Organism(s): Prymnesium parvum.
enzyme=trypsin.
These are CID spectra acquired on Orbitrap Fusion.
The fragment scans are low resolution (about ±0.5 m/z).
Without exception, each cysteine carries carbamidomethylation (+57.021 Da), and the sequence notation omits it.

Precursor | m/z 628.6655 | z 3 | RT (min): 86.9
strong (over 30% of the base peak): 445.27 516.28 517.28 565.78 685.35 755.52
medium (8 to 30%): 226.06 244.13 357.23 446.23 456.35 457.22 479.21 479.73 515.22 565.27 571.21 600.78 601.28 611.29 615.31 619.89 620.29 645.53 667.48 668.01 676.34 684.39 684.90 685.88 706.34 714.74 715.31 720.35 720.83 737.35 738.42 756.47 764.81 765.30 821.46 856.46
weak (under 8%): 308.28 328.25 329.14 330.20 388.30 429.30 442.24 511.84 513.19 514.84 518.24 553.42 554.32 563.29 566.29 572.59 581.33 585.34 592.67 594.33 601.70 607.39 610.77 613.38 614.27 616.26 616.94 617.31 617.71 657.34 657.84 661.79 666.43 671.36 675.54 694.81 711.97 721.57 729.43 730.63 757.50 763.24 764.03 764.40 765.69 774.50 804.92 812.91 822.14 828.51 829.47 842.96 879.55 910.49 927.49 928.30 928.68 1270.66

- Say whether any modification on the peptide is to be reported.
  The answer is no.

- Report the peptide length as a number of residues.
  It has 20 residues.

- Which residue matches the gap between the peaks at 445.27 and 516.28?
  A residue mass of 71.04, that of alanine (A), matches the observed gap of 71.01.

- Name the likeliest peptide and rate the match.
  GSVIVDLATANGGNVAGNVR
Estimated probability: 99%

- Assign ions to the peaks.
  226.06 -> b3-H2O | 244.13 -> b3 | 357.23 -> b4 | 388.30 -> y3 | 445.27 -> y4 | 446.23 -> y4 13C | 456.35 -> b5 | 479.73 -> y10++ | 515.22 -> y11++ | 516.28 -> y5 | 517.28 -> y5 13C | 565.78 -> y12++ | 571.21 -> b6 | 601.28 -> y13++ | 615.31 -> y6 | 616.26 -> y6 13C | 657.34 -> y14++ | 666.43 -> b7-H2O | 684.39 -> b7 | 685.35 -> b15++ | 715.31 -> y15++ | 720.83 -> b16++ | 729.43 -> y7 | 737.35 -> b8-H2O | 755.52 -> b8 | 764.81 -> y16++ | 856.46 -> b9 | 927.49 -> b10

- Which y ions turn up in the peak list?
  y3, y4, y5, y6, y7, y10, y11, y12, y13, y14, y15 and y16.

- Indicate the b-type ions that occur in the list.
  b3, b4, b5, b6, b7, b8, b9, b10, b15 and b16.

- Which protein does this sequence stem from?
  NAD(P) transhydrogenase, mitochondrial (AB1Y20_018514, A0AB34JNV4), residues 308 to 327.